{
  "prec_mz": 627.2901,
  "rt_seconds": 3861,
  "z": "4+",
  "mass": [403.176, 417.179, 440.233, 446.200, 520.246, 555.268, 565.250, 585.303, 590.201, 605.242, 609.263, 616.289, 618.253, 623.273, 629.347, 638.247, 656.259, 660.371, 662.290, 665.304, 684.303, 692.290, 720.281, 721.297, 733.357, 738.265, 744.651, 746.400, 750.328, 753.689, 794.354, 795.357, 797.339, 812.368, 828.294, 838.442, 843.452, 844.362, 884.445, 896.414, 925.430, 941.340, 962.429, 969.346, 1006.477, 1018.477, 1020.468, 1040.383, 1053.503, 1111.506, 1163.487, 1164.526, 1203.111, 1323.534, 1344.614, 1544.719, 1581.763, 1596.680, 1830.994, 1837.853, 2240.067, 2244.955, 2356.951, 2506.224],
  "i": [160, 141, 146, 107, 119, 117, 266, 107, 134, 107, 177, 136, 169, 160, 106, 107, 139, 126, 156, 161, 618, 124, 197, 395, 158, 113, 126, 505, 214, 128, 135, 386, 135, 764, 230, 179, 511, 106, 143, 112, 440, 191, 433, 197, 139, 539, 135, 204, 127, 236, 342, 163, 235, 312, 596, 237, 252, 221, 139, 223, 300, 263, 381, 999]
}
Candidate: LQNDPQLEAEYQQLQEDHQR and an aluminium ion in place of three protons (+23.958 Da), position not fixed by the fragments
Conf.: uncertain
Measured neutral mass: 2505.131 Da
Fragment matches: 440.233 [y3], 555.268 [y4], 684.303 [y5], 692.290 [a6], 720.281 [b6], 794.354 [y6-H2O], 812.368 [y6], 962.429 [b8], 1006.477 [y16^2], 1053.503 [y8], 1164.526 [y9-NH3], 1344.614 [y10], 1544.719 [y12]

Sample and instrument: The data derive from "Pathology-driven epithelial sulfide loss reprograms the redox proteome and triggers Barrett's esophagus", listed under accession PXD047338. Source organism: Homo sapiens. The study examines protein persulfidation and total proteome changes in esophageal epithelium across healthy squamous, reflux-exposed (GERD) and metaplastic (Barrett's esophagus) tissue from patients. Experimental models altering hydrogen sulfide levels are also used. Recorded for this sample: material: esophageal biopsy. Protein digestion was performed with trypsin. MS instrument: timsTOF Pro 2.